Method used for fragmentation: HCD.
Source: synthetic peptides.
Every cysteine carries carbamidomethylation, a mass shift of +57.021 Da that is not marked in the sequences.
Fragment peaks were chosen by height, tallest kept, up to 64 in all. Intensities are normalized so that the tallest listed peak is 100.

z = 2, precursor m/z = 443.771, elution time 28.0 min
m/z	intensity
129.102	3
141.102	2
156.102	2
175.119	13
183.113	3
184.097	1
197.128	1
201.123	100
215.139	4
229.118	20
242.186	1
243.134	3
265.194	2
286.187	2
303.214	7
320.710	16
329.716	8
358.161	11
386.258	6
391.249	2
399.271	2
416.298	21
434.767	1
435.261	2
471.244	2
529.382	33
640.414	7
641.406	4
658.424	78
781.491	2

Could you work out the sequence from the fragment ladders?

At charge 2+, a precursor m/z of 443.771 gives a neutral mass of 885.527 Da.

y-ion ladder, read starting at the C-terminus, from H2O plus a proton (19.018):
y1 175.119: +156.101 = R
y2 303.214: +128.095 = K
y3 416.298: +113.084 = L/I
y4 529.382: +113.084 = L/I
y5 658.424: +129.042 = E
Mass difference, last y ion to MH+: 228.11 = possibly D + L/I, or E + V, or M + P

b series, N-terminal residue first, counted from a proton (1.007):
b2 229.118: +228.111 = possibly D + L/I, or E + V, or M + P
b3 358.161: +129.043 = E
b4 471.244: +113.083 = L/I
Delta mass, final b ion to full peptide (MH+ minus water): 397.28 = a stretch that the mass alone does not identify

These singly charged ions give only part of the sequence: <gap 228.111>ELLKR. Leu and Ile weigh the same, so both are written L.

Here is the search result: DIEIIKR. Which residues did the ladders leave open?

228.111: DI, 228.111 by calculation
Its calculated mass is 885.528 Da, and the precursor gives 885.527.

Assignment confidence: near certain, 99%
Annotation: 175.119 -> y1 | 201.123 -> a2 | 215.139 -> internal IE-CO | 229.118 -> b2 | 242.186 -> internal IK | 243.134 -> internal IE | 265.194 -> y4 2+ | 286.187 -> y2-NH3 | 303.214 -> y2 | 320.710 -> y5-H2O 2+ | 329.716 -> y5 2+ | 358.161 -> b3 | 386.258 -> y6 2+ | 399.271 -> y3-NH3 | 416.298 -> y3 | 434.767 -> precursor-H2O 2+ | 435.261 -> precursor-NH3 2+ | 471.244 -> b4 | 529.382 -> y4 | 640.414 -> y5-H2O | 658.424 -> y5